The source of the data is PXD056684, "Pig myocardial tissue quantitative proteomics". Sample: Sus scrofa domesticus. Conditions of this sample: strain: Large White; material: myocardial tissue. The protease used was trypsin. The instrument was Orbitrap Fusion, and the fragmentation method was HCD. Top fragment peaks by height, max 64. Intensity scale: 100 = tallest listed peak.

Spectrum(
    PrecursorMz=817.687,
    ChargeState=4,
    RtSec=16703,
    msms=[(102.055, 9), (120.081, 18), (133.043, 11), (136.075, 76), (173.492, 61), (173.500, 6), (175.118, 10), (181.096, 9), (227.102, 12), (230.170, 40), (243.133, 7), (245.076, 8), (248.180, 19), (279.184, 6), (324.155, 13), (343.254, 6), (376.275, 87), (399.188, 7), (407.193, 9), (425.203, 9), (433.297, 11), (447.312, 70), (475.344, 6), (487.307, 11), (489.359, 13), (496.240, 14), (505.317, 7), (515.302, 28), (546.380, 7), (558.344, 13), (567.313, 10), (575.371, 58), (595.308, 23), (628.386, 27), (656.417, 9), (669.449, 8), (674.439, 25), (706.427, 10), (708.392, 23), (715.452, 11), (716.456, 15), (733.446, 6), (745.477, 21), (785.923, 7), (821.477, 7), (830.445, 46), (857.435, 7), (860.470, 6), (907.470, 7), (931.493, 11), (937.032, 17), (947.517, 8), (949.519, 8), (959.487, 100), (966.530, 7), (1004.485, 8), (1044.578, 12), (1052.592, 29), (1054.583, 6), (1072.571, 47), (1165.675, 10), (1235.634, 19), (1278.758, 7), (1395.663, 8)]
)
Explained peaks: y1 +K(tmt) 376.275, y2 +A 447.312, y3 +Q 575.371, y4 +V 674.439, y5 +A 745.477, y8 +GSY 1052.592, y9 +L 1165.675, y10 +L 1278.758, y16^2 937.032, b3 +(tmt)-DGI 515.302, b4 +L 628.386, b6 +SD 830.445, b7 +E 959.487, b8 +I 1072.571, b9 +Y 1235.634, b10 +C(cam) 1395.663, y3-NH3 558.344, a3 487.307, a7 931.493, a8 1044.578, internal PE 227.102, internal EI 243.133, internal DE 245.076, internal PPE 324.155, internal PETA 399.188, internal PPET 425.203, internal PPETA 496.240, internal PPETAV 595.308, immonium E 102.055, immonium C(cam) 133.043, immonium Y 136.075, cleaved tag 230.170
Best hit: (tmt)-DGILSDEIYC(cam)PPETAVLLGSYAVQAK(tmt) - 99%
Modified residues: a TMT 6/10/11-plex tag on the N-terminus, carbamidomethylation on C10 and a TMT 6/10/11-plex tag on K26
Theoretical neutral mass: 3266.7150 Da
Share of listed intensity explained: 71%